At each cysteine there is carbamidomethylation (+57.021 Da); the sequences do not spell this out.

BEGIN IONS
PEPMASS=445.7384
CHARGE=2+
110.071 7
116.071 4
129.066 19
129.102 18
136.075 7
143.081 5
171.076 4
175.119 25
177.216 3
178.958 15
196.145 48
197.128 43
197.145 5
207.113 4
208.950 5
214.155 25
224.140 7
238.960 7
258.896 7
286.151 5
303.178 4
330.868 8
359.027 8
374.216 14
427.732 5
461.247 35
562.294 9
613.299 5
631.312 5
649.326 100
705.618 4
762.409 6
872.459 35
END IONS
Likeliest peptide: QISTSAQR
Estimated confidence: 99%
PTMs: none | Formula: C35H63N13O14 | Precursor error: +0.6 ppm | Bonds covered: 7 of 7 | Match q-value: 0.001 | Order not shown by the fragments: none
Assigned peaks:
mz,ion
175.119,y1
214.155,a2
224.140,b2-H2O
286.151,y2-NH3
303.178,y2
374.216,y3
461.247,y4
562.294,y5
631.312,y6-H2O
649.326,y6
762.409,y7

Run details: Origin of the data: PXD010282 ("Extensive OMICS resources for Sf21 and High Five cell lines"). The study's record names Spodoptera frugiperda and Trichoplusia ni. Conditions of this sample: strain: Sf21; material: cells; extract: tryptic peptides, high pH reversed-phase prefractionated; method: MaxQuant Andromeda peak list, HCD FTMS. Protease: trypsin. The peak lists were processed by MaxQuant, which moves fragments of known charge to their 1+ m/z.